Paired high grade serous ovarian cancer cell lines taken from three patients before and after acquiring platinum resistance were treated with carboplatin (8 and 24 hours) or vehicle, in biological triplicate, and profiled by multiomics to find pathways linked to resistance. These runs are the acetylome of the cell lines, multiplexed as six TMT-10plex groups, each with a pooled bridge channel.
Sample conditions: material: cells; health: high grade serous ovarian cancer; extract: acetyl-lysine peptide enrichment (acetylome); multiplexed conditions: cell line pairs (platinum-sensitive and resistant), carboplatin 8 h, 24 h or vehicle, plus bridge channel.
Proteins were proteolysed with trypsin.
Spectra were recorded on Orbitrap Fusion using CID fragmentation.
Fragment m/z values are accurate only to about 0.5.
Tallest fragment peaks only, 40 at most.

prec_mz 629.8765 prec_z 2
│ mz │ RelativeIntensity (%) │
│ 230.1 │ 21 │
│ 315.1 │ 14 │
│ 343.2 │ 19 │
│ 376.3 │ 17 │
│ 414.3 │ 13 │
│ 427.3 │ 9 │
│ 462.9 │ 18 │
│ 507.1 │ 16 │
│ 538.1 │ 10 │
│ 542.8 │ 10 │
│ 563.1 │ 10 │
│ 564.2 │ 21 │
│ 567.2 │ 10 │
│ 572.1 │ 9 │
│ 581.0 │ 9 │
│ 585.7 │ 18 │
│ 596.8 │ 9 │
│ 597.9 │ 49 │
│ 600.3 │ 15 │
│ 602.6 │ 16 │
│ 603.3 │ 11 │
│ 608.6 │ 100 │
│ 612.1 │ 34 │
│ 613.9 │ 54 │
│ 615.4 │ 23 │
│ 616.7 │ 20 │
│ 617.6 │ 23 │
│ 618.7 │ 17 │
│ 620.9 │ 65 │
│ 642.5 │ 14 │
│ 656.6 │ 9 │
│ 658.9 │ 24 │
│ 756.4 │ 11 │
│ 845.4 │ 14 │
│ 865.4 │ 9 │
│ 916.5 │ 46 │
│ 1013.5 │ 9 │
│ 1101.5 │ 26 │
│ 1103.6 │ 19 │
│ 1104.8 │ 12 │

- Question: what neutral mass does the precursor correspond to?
  Multiplying (m/z − 1.00728) by 2 gives a neutral mass of 1257.738 Da.

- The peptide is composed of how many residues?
  It has 9 residues.

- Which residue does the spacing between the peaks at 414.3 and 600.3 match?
  A gap of 186.0 fits tryptophan (W), residue mass 186.1.

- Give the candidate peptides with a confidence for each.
  (+229.16)-IAWK(+42.01)TAAAR (99%)

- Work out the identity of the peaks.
  - 315.1: a1
- 343.2: b1
- 414.3: b2
- 542.8: b8++
- 600.3: b3
- 620.9: parent-H2O++
- 845.4: y7
- 916.5: y8
- 1013.5: b7

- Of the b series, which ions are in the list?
  b1, b2, b3, b7 and b8.

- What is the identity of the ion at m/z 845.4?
  The peak at m/z 845.4 is y7: the last 7 residues (WKTAAAR), charge 1+.